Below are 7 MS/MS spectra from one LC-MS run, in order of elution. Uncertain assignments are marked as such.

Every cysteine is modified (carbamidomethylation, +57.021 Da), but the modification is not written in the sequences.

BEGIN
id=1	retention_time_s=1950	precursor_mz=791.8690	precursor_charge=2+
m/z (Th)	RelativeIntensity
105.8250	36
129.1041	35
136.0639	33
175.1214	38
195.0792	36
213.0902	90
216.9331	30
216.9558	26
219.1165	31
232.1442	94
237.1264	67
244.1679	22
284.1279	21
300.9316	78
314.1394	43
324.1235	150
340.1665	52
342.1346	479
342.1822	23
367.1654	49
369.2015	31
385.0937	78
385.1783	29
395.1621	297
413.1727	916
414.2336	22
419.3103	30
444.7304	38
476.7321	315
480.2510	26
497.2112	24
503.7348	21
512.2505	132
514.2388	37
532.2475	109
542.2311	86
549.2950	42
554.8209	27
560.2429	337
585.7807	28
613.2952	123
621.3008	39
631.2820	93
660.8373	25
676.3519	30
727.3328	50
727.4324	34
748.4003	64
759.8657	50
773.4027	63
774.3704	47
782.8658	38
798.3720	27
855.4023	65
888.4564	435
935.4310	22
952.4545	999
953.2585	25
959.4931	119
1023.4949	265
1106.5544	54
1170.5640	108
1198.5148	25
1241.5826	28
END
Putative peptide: (+26)-EGEAFAPGANPM(ox)HGR (prob. 0.80)
Measured neutral mass: 1581.723 Da
Assigned peaks:
  175.1214 y1
  195.0792 b2-H2O
  213.0902 b2
  219.1165 int(AF)
  232.1442 y2
  314.1394 a3
  324.1235 b3-H2O
  340.1665 int(PGAN)
  342.1346 b3
  369.2015 y3
  385.1783 a4
  395.1621 b4-H2O
  413.1727 b4
  444.7304 y9-CH4SO 2+
  476.7321 y9 2+
  480.2510 y10-CH4SO 2+
  503.7348 y10-NH3 2+
  512.2505 y10 2+
  532.2475 a5
  542.2311 b5-H2O
  549.2950 y5-CH4SO
  560.2429 b5
  585.7807 y11 2+
  613.2952 y5
  621.3008 y12 2+
  631.2820 b6
  727.3328 y6
  759.8657 prec-CH4SO 2+
  782.8658 prec-H2O 2+
  798.3720 y7
  855.4023 y8
  888.4564 y9-CH4SO
  935.4310 y9-NH3
  952.4545 y9
  959.4931 y10-CH4SO
  1023.4949 y10
  1170.5640 y11

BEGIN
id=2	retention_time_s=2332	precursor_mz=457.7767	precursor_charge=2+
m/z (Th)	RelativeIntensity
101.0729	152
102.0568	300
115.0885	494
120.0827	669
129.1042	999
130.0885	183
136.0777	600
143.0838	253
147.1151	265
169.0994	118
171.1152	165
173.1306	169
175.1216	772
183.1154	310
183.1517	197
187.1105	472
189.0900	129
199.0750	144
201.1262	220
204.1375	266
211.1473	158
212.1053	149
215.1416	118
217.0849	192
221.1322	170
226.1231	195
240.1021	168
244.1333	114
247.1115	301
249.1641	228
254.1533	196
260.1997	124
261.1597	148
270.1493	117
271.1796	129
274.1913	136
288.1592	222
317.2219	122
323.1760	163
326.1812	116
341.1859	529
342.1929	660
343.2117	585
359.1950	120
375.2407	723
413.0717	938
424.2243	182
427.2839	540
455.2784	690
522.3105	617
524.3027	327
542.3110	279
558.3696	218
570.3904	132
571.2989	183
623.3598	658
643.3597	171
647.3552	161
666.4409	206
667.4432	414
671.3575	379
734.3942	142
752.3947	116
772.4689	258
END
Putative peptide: AAN(deam)VQLIGK (prob. 0.70)
Measured neutral mass: 913.539 Da
Assigned peaks:
  101.0729 immonium Q
  115.0885 a2
  129.1042 y1-H2O
  130.0885 y1-NH3
  143.0838 b2
  147.1151 y1
  187.1105 y2-NH3
  204.1375 y2
  240.1021 b3-H2O
  317.2219 y3
  558.3696 y5
  772.4689 y7

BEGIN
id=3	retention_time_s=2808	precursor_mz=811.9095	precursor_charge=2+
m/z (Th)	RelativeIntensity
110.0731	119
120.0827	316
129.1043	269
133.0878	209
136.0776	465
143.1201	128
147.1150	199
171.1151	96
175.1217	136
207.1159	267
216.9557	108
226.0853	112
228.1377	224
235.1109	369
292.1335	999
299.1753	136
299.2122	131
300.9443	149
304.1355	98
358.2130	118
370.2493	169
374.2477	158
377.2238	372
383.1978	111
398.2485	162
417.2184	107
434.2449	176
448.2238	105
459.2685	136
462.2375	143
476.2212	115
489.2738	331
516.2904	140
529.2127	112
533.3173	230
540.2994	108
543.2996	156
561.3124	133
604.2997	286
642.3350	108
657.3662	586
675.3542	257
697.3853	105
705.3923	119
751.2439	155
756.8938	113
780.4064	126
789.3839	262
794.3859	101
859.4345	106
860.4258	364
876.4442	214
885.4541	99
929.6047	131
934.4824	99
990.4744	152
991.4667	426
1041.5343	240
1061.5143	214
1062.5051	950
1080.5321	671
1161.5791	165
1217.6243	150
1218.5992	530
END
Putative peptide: YAGLGVAMANAN(deam)DNIK (prob. 0.95)
Elemental formula: C69H111N19O24S; Monoisotopic mass: 1621.7770 Da; Precursor mass error: +16.9 ppm; Measured neutral mass: 1621.804 Da; Order taken from the database: Y1-A2, N10-A11, N14-I15
Assigned peaks:
  129.1043 y1-H2O
  136.0776 immonium Y
  143.1201 int(GL-CO)
  147.1150 y1
  171.1151 int(GL)
  207.1159 a2
  228.1377 int(NI)
  235.1109 b2
  292.1335 b3
  299.1753 int(AGLG)
  374.2477 y3
  434.2449 a5
  462.2375 b5
  489.2738 y4
  533.3173 a6
  543.2996 b6-H2O
  561.3124 b6
  604.2997 y5
  789.3839 y7
  860.4258 y8
  991.4667 y9
  1062.5051 y10
  1161.5791 y11
  1218.5992 y12

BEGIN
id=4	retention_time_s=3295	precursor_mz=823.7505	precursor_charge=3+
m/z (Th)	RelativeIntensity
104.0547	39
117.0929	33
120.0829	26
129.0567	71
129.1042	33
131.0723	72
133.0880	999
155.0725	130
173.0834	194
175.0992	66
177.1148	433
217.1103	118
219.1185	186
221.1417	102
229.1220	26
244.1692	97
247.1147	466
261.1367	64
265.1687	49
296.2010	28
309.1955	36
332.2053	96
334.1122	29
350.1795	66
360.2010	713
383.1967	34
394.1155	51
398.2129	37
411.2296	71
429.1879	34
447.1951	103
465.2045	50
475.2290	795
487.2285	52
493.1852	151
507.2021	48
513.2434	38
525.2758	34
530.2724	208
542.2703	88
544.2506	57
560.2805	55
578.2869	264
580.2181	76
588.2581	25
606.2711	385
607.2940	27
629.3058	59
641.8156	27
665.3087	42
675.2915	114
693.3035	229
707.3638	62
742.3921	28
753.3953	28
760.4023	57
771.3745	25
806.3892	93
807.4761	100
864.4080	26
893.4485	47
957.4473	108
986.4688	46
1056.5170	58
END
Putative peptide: ALGREEN(deam)SQISNLVGM(ox)LDGYSAK (prob. 0.55)
Measured neutral mass: 2468.230 Da
Assigned peaks:
  104.0547 immonium M
  129.1042 y1-H2O
  525.2758 y5
  641.8156 b12-H2O 2+
  707.3638 b13 2+
  742.3921 y14 2+
  753.3953 y7
  771.3745 b7
  893.4485 y9-CH4SO
  957.4473 y9
  986.4688 b9
  1056.5170 y10

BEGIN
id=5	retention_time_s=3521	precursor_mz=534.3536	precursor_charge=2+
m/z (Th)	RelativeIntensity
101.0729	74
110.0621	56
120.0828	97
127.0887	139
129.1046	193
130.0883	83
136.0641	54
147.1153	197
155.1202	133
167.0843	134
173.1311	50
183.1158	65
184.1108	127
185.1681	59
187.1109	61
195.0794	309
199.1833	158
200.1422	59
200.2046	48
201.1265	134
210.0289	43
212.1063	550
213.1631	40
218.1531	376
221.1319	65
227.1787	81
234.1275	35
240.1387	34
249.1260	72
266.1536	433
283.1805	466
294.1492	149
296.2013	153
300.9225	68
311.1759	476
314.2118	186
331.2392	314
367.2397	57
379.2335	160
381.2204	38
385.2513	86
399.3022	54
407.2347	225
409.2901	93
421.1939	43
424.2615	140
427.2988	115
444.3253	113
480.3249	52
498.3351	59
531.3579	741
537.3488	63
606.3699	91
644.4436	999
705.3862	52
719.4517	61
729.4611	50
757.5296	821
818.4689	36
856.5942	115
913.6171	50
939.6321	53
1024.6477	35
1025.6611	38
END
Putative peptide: (+26)-QGVILSIIAK (prob. 0.90)
Monoisotopic mass: 1066.6750 Da; Precursor mass error: +16.5 ppm; Measured neutral mass: 1066.693 Da; Order taken from the database: none
Assigned peaks:
  101.0729 immonium Q
  127.0887 a1
  129.1046 y1-H2O
  130.0883 y1-NH3
  147.1153 y1
  184.1108 a2
  185.1681 int(VI-CO)
  195.0794 b2-NH3
  199.1833 int(IL-CO)
  200.1422 y2-H2O
  201.1265 y2-NH3
  212.1063 b2
  213.1631 int(VI)
  218.1531 y2
  227.1787 int(IL)
  283.1805 a3
  294.1492 b3-NH3
  311.1759 b3
  314.2118 y3-NH3
  331.2392 y3
  385.2513 int(SIIA)
  407.2347 b4-NH3
  424.2615 b4
  427.2988 y4-NH3
  444.3253 y4
  531.3579 y5
  537.3488 b5
  606.3699 b6-H2O
  644.4436 y6
  719.4517 b7-H2O
  757.5296 y7
  856.5942 y8
  913.6171 y9

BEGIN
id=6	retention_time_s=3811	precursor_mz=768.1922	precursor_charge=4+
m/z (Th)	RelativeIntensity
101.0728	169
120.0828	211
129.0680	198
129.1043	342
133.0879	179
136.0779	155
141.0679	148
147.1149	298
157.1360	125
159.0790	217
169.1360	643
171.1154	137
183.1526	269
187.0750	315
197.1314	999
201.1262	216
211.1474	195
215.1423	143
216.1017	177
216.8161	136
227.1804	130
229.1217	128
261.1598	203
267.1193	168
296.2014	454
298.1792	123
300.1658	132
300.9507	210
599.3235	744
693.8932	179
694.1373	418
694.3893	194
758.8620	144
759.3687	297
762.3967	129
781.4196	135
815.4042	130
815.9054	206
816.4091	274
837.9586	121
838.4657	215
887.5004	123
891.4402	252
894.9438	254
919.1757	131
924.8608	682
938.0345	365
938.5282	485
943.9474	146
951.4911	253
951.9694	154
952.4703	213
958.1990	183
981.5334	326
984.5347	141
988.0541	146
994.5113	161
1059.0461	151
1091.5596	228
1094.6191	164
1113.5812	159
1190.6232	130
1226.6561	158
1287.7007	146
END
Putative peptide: VPVPTGSLTELVTVLDKKVTVEEVNAAMK selected as M+2 (prob. 0.99)
Elemental formula: C136H235N33O44S; Monoisotopic mass: 3066.6886 Da; Measured neutral mass: 3068.740 Da (M+2 peak); Order taken from the database: V1-P2, P4-T5, G6-E10, D16-K18, T20-V21, E23-M28
Assigned peaks:
  129.1043 y1-H2O
  147.1149 y1
  169.1360 a2
  197.1314 b2
  296.2014 b3
  298.1792 int(VPT)
  693.8932 y26 4+
  762.3967 y7
  781.4196 y14 2+
  837.9586 y15 2+
  838.4657 y15 2+ 13C
  887.5004 y16 2+
  891.4402 y8
  924.8608 y26 3+
  938.0345 y17 2+
  938.5282 y17 2+ 13C
  981.5334 b10
  1091.5596 y10
  1094.6191 b11
  1190.6232 y11
  1287.7007 y24 2+

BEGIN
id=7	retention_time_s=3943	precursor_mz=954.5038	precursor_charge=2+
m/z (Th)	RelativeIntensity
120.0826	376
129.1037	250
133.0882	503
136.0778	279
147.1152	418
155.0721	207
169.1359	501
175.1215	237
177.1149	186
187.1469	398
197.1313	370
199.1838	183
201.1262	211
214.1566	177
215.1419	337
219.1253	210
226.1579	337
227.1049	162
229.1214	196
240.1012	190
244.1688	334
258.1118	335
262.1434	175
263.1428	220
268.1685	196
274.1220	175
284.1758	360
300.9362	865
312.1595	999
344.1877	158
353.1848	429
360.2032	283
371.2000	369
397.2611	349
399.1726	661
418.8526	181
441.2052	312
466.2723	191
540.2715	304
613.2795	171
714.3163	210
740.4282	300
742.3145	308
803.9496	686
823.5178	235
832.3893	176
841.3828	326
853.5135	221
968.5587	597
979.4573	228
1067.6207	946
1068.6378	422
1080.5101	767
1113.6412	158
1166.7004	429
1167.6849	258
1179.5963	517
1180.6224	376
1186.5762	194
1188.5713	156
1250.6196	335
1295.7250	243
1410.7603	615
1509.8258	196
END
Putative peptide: N(-nh3)GFPVDEVVDLTEILHK (prob. 0.70)
Measured neutral mass: 1906.993 Da
Assigned peaks:
  120.0826 immonium F
  129.1037 y1-H2O
  147.1152 y1
  274.1220 a3
  284.1758 y2
  312.1595 int(PVD)
  344.1877 int(LTE)
  397.2611 y3
  399.1726 b4
  441.2052 int(PVDE)
  540.2715 int(PVDEV)
  613.2795 b6
  714.3163 a7
  740.4282 y6
  742.3145 b7
  803.9496 y14 2+
  841.3828 b8
  853.5135 y7
  968.5587 y8
  1067.6207 y9
  1166.7004 y10
  1295.7250 y11
  1410.7603 y12
  1509.8258 y13

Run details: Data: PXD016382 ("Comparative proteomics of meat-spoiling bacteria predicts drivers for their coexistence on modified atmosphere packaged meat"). Peptides were generated by digestion with trypsin. The mass spectrometer used was Q Exactive HF-X, with HCD as the fragmentation method.